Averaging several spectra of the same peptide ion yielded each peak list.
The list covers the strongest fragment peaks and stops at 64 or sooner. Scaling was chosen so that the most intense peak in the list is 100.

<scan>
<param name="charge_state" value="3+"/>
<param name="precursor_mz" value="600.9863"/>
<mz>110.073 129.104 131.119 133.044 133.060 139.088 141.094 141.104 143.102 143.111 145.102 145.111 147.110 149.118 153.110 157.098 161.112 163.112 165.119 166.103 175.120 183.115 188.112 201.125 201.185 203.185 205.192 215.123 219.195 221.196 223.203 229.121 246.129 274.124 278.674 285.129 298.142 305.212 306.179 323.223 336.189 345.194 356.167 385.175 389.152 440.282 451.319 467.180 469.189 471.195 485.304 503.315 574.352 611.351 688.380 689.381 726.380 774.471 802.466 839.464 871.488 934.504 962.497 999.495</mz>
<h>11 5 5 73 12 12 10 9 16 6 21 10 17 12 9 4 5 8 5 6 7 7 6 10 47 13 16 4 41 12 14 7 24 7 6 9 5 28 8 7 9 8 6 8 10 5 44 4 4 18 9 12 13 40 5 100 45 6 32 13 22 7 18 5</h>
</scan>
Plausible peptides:
#1 [iTRAQ8plex]-PTADLC[Carbamidomethyl]IDC[Carbamidomethyl]K[iTRAQ8plex] (confidence 99%)
Intensity explained: 47%; Bond coverage: 8 of 9; Protein match: RNA polymerase-binding transcription factor DksA (dksA, P0ABS1); Location: 130-139; Residues whose order the peaks leave open: P1-T2
Labelled peaks:
mz,ion
133.04,Imm-C(cam)
305.21,tag ion
306.18,y2^2
389.15,int. DLC[Carbamidomethyl]
451.32,y1
485.30,b2-18
503.32,b2
574.35,b3
611.35,y2
689.38,b4
726.38,y3
774.47,a5
802.47,b5
839.46,y4
934.50,a6
962.50,b6
999.50,y5

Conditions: The biological source of the sample is Escherichia coli. Fragmentation was done with HCD.